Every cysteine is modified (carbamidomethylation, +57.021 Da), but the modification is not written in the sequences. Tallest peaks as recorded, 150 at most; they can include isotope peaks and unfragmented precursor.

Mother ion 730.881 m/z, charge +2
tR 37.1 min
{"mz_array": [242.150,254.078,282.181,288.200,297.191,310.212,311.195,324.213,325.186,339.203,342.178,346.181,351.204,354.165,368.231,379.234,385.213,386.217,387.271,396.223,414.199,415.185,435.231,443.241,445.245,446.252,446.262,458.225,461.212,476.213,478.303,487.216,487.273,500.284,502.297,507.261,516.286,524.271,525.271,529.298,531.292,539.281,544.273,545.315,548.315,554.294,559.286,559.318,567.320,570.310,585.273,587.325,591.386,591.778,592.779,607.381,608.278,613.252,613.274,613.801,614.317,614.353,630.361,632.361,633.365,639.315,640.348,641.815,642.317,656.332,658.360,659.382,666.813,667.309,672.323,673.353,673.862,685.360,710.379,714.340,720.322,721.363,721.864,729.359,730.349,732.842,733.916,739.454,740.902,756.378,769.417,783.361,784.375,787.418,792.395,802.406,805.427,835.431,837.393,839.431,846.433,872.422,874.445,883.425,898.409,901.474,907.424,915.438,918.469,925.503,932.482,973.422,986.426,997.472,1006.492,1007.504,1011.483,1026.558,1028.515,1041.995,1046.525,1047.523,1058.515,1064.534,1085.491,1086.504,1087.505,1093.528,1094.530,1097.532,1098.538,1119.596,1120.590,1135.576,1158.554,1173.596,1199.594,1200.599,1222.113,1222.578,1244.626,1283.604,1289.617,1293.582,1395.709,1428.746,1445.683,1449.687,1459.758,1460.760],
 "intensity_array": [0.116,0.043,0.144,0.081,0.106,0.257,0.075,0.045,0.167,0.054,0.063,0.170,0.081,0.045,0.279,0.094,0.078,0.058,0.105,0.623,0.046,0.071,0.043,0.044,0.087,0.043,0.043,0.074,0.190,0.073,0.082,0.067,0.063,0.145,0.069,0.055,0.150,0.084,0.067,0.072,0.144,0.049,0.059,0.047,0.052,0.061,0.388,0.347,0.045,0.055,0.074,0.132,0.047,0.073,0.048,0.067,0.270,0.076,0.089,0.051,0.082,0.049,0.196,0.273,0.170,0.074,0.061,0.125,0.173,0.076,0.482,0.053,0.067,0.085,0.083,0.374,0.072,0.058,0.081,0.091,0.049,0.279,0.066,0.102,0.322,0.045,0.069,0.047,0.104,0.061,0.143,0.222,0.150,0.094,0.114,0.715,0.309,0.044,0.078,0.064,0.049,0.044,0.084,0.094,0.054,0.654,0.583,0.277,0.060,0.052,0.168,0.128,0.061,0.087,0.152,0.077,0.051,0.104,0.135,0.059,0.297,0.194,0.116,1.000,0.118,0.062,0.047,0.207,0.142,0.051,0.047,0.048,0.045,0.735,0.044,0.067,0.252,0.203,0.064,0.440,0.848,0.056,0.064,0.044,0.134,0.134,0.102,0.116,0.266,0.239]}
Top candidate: NINSNIFAAAAAGAR - fairly confident, 90%
Formula: C62H101N21O20; Monoisotopic mass: 1459.7532 Da; Matched intensity: 12%; Backbone bonds with an ion: 6 of 14; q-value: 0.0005; Organism: Caulobacter vibrioides; Observed mass: 1459.747 Da
Peaks accounted for: [(342.18, "b_3+"), (445.25, "y_5+"), (446.25, "y_5+ M+1"), (516.29, "y_6+"), (587.33, "y_7+"), (639.32, "b_6-NH3+"), (656.33, "b_6+"), (658.36, "y_8+"), (805.43, "y_9+"), (874.45, "b_8+"), (901.47, "y_10-NH3+"), (1119.60, "y_12+"), (1120.59, "y_12+ M+1"), (1460.76, "precursor+")]
Apparently also in the isolation window: GGPLAYVQDGDVIR/2 at m/z 730.38, with y_2+ 288.20, b_4+ 325.19, y_3+ 387.27, b_5+ 396.22, y_4+ 502.30, b_6+ 559.29, y_5+ 559.32, y_7+ 802.41, y_9+ 1064.53, y_10+ 1135.58

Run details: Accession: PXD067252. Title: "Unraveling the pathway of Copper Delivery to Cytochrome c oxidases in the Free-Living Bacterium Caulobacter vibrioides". Sample species: Caulobacter vibrioides NA1000. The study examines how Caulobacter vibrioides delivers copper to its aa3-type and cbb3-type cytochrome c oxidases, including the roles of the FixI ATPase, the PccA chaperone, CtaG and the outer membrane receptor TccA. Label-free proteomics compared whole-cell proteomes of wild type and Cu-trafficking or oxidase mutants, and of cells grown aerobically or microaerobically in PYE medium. Proteins were digested with trypsin. Source instrument: timsTOF Pro.